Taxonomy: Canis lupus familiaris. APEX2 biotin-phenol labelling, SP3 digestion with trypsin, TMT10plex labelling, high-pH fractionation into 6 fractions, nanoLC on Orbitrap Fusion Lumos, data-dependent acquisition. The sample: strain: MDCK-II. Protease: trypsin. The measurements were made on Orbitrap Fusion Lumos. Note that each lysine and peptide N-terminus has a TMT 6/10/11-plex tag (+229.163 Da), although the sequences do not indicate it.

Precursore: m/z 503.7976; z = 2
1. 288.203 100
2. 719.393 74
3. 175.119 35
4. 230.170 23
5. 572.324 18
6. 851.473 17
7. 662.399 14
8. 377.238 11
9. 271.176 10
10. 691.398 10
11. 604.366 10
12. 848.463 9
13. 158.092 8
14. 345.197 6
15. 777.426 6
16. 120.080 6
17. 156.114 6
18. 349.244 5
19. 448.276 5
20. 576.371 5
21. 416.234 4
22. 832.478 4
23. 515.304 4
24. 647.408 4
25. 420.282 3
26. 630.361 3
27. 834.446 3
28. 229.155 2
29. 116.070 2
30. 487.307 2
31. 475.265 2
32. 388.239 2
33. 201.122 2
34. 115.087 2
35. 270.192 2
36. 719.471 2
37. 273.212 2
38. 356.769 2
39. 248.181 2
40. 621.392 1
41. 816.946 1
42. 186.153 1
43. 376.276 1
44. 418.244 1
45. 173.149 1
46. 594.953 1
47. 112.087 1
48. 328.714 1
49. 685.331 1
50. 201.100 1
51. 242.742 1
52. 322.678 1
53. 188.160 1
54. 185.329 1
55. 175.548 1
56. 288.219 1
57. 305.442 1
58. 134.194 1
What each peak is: 175.119 is y1, 288.203 is y2, 662.399 is y6, 345.197 is b1, 416.234 is b2, 515.304 is b3, 572.324 is b4, 719.393 is b5, 832.478 is b6, 158.092 is y1-NH3, 270.192 is y2-H2O, 271.176 is y2-NH3, 418.244 is y3-NH3, 475.265 is y4-NH3, 388.239 is a2, 487.307 is a3, 691.398 is a5, 112.087 is imm(R-NH3), 120.080 is imm(F), 230.170 is intact tag
Leading candidate: DAVGFLR, probability 95%
Elemental formula: C43[13C]4H76N11[15N]O12 | Theoretical neutral mass: 1005.5810 Da | Precursor mass error: -0.4 ppm | Share of listed intensity explained: 73% | Backbone bonds with an ion: 6 of 6 | Measured neutral mass: 1005.581 Da | Residues the ladder does not order: none